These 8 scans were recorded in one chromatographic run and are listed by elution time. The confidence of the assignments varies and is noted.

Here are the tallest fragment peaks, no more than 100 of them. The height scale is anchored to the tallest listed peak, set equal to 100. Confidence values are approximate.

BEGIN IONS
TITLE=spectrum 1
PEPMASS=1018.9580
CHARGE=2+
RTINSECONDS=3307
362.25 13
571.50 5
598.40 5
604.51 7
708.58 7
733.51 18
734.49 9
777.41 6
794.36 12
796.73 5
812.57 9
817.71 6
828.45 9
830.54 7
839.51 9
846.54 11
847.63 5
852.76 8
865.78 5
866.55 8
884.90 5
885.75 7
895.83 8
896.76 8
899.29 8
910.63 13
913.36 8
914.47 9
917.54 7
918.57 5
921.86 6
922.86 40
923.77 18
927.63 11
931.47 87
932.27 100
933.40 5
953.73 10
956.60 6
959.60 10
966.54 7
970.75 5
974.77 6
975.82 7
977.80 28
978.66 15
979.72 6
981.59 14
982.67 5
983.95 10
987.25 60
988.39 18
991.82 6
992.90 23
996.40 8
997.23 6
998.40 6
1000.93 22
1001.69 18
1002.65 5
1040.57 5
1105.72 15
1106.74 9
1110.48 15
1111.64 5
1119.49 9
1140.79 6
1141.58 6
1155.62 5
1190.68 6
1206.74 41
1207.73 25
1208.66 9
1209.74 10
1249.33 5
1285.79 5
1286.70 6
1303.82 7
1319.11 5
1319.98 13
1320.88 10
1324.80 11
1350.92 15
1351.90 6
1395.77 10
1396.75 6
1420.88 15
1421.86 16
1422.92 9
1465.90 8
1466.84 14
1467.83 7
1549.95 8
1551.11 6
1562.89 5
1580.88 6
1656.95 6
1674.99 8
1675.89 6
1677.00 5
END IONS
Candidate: MPDLNAADVEAAMRM[+15.9949]VEGT
Assignment confidence: 65%
Runners-up: MPDLNAADVEAAM[+15.9949]RMVEGT, probability 35%
Positional isomers that this scan does not fully resolve.
Annotated peaks (top candidate):
- 708.58: y6
- 839.51: y7
- 910.63: y8
- 981.59: y9
- 1110.48: y10
- 1209.74: y11
- 1324.80: y12
- 1395.77: y13
- 1466.84: y14
- 1580.88: y15
- 953.73: y18²⁺
- 571.50: b5
- 828.45: b8
- 927.63: b9
- 959.60: b18²⁺
- 1562.89: y15-H2O
- 982.67: y9+i
- 1111.64: y10+i
- 1396.75: y13+i

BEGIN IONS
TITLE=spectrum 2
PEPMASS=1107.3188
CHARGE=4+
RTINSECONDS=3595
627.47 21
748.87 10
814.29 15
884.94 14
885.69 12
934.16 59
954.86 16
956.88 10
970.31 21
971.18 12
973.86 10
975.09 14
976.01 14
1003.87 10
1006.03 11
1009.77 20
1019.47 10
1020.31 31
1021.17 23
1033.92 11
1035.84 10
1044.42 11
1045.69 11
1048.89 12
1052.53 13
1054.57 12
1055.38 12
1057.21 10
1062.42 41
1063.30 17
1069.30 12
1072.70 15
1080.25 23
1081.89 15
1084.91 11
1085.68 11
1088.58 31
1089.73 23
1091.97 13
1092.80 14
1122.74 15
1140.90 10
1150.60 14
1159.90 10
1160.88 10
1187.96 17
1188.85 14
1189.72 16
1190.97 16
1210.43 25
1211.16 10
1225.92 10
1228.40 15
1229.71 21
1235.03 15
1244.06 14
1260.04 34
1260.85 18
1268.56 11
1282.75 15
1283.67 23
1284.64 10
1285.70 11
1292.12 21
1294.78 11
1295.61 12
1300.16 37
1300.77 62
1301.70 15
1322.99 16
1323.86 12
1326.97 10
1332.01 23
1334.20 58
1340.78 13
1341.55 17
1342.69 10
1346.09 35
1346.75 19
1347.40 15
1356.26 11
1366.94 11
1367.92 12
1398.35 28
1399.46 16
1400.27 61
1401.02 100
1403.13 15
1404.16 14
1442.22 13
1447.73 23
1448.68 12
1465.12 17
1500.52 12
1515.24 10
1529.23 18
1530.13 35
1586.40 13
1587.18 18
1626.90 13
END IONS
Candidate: IAVAEAARNIIC[+57.0215]SGAEPLAVTDNLNFGN[+0.9840]PEKPEIFWQIEK
Assignment confidence: 40%
Runners-up: IAVAEAARNIIC[+57.0215]SGAEPLAVTDNLN[+0.9840]FGNPEKPEIFWQIEK, probability 15%; IAVAEAARNIIC[+57.0215]SGAEPLAVTDN[+0.9840]LNFGNPEKPEIFWQIEK, probability 10%; IAVAEAARNIIC[+57.0215]SGAEPLAVTDNLNFGNPEKPEIFWQ[+0.9840]IEK, probability 5%
Annotated peaks (top candidate):
- 1189.72: y9
- 1260.04: y21²⁺
- 1295.61: y22²⁺
- 1401.02: y24²⁺
- 934.16: y24³⁺
- 1529.23: y27²⁺
- 1020.31: y27³⁺
- 1122.74: b11
- 1626.90: b16
- 1054.57: b21²⁺
- 1225.92: b24²⁺
- 1356.26: b26²⁺
- 1442.22: b28²⁺
- 1045.69: y17²⁺ or b21-H2O²⁺
- 1282.75: b12 or b25²⁺

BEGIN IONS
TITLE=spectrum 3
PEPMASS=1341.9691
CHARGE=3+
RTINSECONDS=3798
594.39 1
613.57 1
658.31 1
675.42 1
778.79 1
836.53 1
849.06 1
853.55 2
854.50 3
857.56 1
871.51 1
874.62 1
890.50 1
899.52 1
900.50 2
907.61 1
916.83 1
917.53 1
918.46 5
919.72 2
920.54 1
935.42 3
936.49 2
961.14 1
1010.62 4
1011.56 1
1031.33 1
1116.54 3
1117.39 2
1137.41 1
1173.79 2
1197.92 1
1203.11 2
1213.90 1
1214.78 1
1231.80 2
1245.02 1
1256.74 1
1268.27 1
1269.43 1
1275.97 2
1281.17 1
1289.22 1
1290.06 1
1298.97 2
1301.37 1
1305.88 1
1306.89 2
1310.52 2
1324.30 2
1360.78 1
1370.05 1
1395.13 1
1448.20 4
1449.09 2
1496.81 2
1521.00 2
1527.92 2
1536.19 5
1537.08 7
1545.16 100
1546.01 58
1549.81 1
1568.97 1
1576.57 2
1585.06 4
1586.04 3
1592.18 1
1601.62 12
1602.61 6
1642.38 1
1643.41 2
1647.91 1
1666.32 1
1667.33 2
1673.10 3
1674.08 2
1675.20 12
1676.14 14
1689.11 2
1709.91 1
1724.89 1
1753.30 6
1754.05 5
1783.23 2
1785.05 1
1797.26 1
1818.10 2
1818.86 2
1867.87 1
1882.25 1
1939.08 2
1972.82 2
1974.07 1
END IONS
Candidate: GM[+15.9949]ANEGVFLPPSQ[+0.9840]FEGLFLSTAHTDEDIENTIQAAEK
Assignment confidence: 70%
Annotated peaks:
- 1116.54: y10
- 1576.57: y14
- 1448.20: y26²⁺
- 1496.81: y27²⁺
- 1545.16: y28²⁺
- 1601.62: y29²⁺
- 1675.20: y30²⁺
- 1753.30: y32²⁺
- 935.42: b9
- 1536.19: y28-H2O²⁺
- 918.46: b9-NH3
- 936.49: b9+i
- 1117.39: y10+i

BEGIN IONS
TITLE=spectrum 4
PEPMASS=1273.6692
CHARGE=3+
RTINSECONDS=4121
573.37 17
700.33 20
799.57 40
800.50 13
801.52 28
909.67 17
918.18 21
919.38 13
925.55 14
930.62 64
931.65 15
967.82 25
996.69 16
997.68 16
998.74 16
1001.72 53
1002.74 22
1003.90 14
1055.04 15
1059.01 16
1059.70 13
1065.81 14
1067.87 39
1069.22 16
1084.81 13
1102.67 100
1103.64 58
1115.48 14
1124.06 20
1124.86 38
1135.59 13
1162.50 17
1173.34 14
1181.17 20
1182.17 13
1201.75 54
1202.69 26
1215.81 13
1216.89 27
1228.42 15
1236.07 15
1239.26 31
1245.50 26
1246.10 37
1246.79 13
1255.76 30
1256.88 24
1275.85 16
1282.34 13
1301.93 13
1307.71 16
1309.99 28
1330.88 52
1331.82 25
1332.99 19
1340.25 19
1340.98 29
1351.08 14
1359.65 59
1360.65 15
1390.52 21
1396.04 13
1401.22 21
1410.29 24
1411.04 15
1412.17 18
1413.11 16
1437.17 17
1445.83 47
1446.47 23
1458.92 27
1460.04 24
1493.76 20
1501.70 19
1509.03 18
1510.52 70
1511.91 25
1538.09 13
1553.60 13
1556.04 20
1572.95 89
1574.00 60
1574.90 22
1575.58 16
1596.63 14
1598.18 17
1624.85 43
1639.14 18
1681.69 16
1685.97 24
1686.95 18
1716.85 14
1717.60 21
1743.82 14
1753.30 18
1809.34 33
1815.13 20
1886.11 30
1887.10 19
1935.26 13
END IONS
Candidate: none found

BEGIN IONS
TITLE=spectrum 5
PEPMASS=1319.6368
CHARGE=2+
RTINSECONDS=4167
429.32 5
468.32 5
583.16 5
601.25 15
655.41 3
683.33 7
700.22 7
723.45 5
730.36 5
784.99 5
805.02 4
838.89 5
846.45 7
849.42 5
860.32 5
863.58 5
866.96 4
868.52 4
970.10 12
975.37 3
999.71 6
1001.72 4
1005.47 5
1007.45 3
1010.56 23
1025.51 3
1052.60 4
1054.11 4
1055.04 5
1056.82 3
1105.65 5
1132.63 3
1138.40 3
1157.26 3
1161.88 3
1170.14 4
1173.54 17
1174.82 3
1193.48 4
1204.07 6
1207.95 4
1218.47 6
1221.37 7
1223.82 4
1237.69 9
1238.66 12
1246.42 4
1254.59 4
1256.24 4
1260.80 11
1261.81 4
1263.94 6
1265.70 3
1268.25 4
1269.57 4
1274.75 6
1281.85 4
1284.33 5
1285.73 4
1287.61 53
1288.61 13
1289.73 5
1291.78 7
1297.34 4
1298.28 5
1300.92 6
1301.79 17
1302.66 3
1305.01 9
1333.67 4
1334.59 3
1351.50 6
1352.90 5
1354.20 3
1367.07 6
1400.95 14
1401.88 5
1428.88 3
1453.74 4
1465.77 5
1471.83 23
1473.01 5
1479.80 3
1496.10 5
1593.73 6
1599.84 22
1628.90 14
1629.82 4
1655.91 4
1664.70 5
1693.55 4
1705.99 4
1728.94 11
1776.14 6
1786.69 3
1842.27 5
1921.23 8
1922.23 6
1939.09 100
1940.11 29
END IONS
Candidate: [+57.0215]-LEEGDVPLEQAINYFQEGMALSK
Assignment confidence: 50%
Runners-up: LE[+57.0215]EGDVPLEQAINYFQEGMALSK, probability 20%
Positional isomers that this scan does not fully resolve.
Annotated peaks (top candidate):
- 863.58: y8
- 1010.56: y9
- 1173.54: y10
- 1287.61: y11
- 1400.95: y12
- 1471.83: y13
- 1599.84: y14
- 1728.94: y15
- 1939.09: y17
- 970.10: y17²⁺
- 429.32: b3
- 601.25: b5
- 1238.66: b11
- 1465.77: b13
- 1628.90: b14
- 846.45: y8-NH3
- 1269.57: y11-H2O
- 1453.74: y13-H2O
- 468.32: b4-H2O
- 583.16: b5-H2O
- 1333.67: b12-H2O
- 1288.61: y11+i
- 1401.88: y12+i
- 1473.01: y13+i
- 1629.82: b14+i
- 1940.11: y17+i

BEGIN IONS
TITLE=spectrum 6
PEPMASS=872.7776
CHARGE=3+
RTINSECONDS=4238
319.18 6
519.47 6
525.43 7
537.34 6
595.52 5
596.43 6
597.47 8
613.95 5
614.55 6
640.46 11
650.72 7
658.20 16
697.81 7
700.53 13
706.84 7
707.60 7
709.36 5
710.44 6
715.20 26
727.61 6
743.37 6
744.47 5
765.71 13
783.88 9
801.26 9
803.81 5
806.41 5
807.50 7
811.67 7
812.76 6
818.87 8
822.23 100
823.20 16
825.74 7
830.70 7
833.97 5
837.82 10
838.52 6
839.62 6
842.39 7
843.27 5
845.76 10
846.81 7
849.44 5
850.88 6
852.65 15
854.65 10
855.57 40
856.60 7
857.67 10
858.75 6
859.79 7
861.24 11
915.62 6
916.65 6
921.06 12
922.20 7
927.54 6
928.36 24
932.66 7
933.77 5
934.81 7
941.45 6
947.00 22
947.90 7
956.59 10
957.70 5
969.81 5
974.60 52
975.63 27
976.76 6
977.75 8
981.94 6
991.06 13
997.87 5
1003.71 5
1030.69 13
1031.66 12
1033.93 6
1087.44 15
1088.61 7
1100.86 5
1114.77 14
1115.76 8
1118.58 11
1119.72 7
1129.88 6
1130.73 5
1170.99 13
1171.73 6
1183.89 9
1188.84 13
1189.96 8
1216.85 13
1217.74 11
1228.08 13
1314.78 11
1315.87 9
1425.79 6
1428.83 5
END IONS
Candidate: none found

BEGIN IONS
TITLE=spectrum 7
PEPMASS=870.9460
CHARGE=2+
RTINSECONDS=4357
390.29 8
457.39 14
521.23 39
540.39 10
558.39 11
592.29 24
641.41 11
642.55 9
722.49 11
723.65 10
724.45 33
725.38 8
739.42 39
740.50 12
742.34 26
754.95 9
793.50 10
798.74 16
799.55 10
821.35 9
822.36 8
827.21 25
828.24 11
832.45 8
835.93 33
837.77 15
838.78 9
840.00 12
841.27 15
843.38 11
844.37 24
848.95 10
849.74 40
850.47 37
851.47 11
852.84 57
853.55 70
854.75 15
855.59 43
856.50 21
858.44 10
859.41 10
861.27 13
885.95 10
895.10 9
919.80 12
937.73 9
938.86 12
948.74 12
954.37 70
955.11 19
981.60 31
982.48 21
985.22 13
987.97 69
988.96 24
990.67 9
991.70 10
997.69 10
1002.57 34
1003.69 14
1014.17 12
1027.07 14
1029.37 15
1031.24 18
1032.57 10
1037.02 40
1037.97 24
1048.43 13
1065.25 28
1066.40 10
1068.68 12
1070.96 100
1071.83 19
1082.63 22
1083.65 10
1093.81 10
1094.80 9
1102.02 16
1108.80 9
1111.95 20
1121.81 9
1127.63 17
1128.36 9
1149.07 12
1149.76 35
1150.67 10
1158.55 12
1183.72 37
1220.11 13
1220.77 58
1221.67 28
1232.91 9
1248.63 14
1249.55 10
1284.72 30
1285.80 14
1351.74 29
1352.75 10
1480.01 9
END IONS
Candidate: [+26.0157]-LGFITTTLEFAMQDK
Assignment confidence: 80%
Annotated peaks:
- 390.29: y3
- 521.23: y4
- 592.29: y5
- 739.42: y6
- 981.60: y8
- 1082.63: y9
- 1183.72: y10
- 1284.72: y11
- 457.39: b4
- 558.39: b5
- 1002.57: b9
- 1149.76: b10
- 1220.77: b11
- 1351.74: b12
- 1480.01: b13
- 540.39: b5-H2O
- 641.41: b6-H2O
- 855.59: b8-H2O
- 740.50: y6+i
- 856.50: b8-H2O+i
- 982.48: y8+i
- 1003.69: b9+i
- 1083.65: y9+i
- 1150.67: b10+i
- 1221.67: b11+i
- 1285.80: y11+i
- 1352.75: b12+i

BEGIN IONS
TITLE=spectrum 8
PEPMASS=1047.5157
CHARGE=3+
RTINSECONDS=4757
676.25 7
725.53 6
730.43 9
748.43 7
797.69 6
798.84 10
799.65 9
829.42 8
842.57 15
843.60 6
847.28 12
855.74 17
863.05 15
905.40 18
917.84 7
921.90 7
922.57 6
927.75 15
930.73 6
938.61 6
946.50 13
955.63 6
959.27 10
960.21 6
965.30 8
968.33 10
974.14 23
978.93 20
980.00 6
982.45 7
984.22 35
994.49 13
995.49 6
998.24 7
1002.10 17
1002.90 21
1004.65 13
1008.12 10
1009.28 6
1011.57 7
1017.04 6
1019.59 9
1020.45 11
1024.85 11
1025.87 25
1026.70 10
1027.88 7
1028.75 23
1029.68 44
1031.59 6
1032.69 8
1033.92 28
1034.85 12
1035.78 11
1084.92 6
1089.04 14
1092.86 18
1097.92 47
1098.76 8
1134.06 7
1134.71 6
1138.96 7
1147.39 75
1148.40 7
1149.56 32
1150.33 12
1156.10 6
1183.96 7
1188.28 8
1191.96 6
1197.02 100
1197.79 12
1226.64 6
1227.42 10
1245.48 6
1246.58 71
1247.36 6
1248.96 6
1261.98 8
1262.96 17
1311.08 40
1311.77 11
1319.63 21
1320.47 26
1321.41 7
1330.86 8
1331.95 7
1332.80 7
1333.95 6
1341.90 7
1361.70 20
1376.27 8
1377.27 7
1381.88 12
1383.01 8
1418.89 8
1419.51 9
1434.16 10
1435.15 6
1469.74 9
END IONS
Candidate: SDTDTEVVVQVIEQFVN[+0.9840]GGLETEEAFRK
Assignment confidence: 50%
Runners-up: SDTDTEVVVQVIEQ[+0.9840]FVNGGLETEEAFRK, probability 25%; SDTDTEVVVQ[+0.9840]VIEQFVNGGLETEEAFRK, probability 20%
Positional isomers that this scan does not fully resolve.
Annotated peaks (top candidate):
- 984.22: y17²⁺
- 1033.92: y18²⁺
- 1097.92: y19²⁺
- 1147.39: y20²⁺
- 1197.02: y21²⁺
- 1361.70: y24²⁺
- 1469.74: y26²⁺
- 748.43: b7
- 847.28: b8
- 946.50: b9
- 829.42: b8-H2O
- 1246.58: y22²⁺ or b23²⁺
- 1311.08: y23²⁺ or b24²⁺
- 1419.51: y25²⁺ or b26²⁺

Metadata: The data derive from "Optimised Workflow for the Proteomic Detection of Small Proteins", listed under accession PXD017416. Organism of origin: Bacillus subtilis subsp. subtilis str. 168. Sample details: strain: 168 trp+; material: cells (intracellular proteins); extract: Lys-C digest; method: LTQ Orbitrap Elite, CID. Ions fragmented via CID. Fragments were measured at unit resolution, so match them within 0.5 m/z.